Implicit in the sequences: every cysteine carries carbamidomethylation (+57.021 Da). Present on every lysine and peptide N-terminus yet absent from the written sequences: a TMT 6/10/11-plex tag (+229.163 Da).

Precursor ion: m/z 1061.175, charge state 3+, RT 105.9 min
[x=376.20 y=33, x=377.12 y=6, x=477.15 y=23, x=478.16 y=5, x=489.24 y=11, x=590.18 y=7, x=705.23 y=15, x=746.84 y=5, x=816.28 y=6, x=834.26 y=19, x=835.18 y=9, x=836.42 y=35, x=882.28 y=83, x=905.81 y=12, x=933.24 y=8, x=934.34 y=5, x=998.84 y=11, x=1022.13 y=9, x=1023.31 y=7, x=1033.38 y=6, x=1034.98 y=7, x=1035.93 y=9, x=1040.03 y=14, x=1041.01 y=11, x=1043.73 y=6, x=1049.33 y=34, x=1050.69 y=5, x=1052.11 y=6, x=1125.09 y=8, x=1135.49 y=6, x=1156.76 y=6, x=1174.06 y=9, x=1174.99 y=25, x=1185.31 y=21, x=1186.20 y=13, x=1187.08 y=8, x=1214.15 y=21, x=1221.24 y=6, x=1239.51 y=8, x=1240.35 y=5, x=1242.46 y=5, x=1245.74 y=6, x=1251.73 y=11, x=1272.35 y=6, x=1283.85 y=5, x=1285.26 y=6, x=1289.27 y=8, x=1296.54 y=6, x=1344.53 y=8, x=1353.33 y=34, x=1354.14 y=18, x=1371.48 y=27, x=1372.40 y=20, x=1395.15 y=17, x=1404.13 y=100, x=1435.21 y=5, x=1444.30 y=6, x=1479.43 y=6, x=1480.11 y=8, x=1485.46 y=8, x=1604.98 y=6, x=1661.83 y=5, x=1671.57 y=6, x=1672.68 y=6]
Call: GTYLGDWYSVNWMEDSDVEDLTK
Confidence in the match: 0.99
Other contenders: none in contention
PTMs: only the fixed ones; Monoisotopic mass: 3180.5003 Da; Explained intensity: 43%; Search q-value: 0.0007; Species: Mus musculus; Observed mass: 3180.503 Da
Assigned peaks: y1 +K = 376.20, y2 +T = 477.15, y3 +L = 590.18, y4 +D = 705.23, y5 +E = 834.26, y6 +V = 933.24, y8 +SD = 1135.49, y13++ = 905.81, y15++ +SV = 998.84, b8 = 1185.31, b9 +S = 1272.35, b10 +V = 1371.48, b11 +N = 1485.46, b12 +W = 1671.57, b12++ = 836.42, b18++ = 1174.99, b20++ +ED = 1296.54, b21++ +L = 1353.33, y5-H2O = 816.28, y11-H2O++ = 746.84, y1 iso1 = 377.12, y2 iso1 = 478.16, y5 iso1 = 835.18, y6 iso1 = 934.34, b8 iso1 = 1186.20, b10 iso1 = 1372.40, b12 iso1 = 1672.68

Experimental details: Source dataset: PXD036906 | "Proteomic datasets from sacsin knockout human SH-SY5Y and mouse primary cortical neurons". Biological source: Mus musculus. The protein sample was treated with trypsin for digestion. The experiment used CID for fragmentation. Expect fragment mass errors of up to 0.5 m/z.